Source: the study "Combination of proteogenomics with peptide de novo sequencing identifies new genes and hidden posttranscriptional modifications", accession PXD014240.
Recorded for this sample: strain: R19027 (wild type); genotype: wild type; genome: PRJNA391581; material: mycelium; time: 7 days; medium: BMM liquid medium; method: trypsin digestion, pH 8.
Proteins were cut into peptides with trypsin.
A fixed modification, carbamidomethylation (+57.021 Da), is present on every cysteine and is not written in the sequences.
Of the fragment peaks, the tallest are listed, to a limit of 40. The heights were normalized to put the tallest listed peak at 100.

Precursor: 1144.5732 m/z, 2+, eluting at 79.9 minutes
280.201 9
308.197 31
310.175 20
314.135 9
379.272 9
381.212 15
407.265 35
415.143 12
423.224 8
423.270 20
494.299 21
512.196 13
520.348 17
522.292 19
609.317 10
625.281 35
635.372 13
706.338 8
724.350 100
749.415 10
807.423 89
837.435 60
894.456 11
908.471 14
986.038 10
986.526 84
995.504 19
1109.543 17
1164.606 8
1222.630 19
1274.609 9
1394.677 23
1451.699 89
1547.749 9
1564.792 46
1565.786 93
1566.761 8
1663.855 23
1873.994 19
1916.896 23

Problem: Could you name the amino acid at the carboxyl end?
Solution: It is lysine (K).

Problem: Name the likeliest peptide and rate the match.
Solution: DSDPPLVLGGDLNSTPTDLAYK [0.99]

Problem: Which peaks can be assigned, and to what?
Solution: 310.175 -> y2+; 381.212 -> y3+; 494.299 -> y4+; 807.423 -> y7+; 908.471 -> y8+; 995.504 -> y9+; 1109.543 -> y10+; 1222.630 -> y11+; 1394.677 -> y13+; 1451.699 -> y14+; 1564.792 -> y15+; 1663.855 -> y16+; 1873.994 -> y18+; 415.143 -> b4+; 512.196 -> b5+; 625.281 -> b6+; 724.350 -> b7+; 837.435 -> b8+; 894.456 -> b9+; 1547.749 -> y15-NH3+; 706.338 -> b7-H2O+; 308.197 -> int PPL; 314.135 -> int PTD; 407.265 -> int PPLV; 423.224 -> int DPPL; 520.348 -> int PPLVL

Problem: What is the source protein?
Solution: Endonuclease/exonuclease/phosphatase domain-containing protein (SMACR_02546, A0A8S8ZST3), residues 185 to 206.

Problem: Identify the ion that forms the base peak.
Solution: That's b7+ at m/z 724.350, in other words the first 7 residues (DSDPPLV), charge 1+.